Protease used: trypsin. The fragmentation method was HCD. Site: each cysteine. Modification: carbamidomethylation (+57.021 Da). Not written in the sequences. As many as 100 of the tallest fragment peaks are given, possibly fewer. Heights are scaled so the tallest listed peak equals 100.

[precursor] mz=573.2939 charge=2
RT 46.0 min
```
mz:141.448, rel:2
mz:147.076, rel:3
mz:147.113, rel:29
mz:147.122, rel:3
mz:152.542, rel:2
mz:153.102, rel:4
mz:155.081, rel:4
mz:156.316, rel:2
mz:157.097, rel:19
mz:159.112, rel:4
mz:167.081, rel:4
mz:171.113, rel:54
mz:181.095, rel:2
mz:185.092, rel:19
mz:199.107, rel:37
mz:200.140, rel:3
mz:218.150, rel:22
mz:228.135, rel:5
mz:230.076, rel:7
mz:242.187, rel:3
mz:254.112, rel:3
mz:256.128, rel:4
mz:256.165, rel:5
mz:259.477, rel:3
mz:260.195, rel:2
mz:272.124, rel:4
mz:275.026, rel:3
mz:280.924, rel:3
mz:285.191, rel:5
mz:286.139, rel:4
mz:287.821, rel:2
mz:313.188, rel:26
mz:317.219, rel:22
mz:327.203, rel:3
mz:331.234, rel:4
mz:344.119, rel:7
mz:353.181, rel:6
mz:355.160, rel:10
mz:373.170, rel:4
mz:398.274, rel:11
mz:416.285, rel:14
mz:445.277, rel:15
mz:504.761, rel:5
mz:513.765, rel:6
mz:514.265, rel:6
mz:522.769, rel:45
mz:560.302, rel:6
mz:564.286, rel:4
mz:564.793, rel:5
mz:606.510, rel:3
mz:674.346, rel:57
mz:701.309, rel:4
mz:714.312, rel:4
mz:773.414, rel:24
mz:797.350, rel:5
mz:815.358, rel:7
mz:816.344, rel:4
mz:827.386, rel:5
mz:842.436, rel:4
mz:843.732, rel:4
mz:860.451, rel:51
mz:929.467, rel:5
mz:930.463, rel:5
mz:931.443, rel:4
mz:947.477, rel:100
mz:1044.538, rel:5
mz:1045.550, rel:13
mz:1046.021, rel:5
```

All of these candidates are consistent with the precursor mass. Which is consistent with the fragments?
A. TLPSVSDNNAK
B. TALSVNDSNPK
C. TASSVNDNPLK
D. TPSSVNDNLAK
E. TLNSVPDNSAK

Choose D, TPSSVNDNLAK. b and y ions matched in the spectrum: 5 for A, 3 for B, 4 for C, 16 for D and 5 for E.

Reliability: near certain
Matched peaks: y1 at 147.113, int. PS-CO at 157.097, int. PS-H2O at 167.081, a2 at 171.113, b2-H2O at 181.095, int. PS at 185.092, b2 at 199.107, y2-H2O at 200.140, y2 at 218.150, int. NL at 228.135, int. ND at 230.076, int. PSS-H2O at 254.112, int. PSS at 272.124, b3 at 286.139, y3 at 331.234, int. NDN at 344.119, b4-H2O at 355.160, b4 at 373.170, y4 at 445.277, y10-H2O++ at 513.765, y10-H2O++ 13C at 514.265, y10++ at 522.769, y5 at 560.302, precursor-H2O++ at 564.286, precursor-H2O++ 13C at 564.793, y6 at 674.346, b7 at 701.309, y7 at 773.414, b8 at 815.358, y8-H2O at 842.436, y8 at 860.451, y9-H2O at 929.467, y9 at 947.477, y10 at 1044.538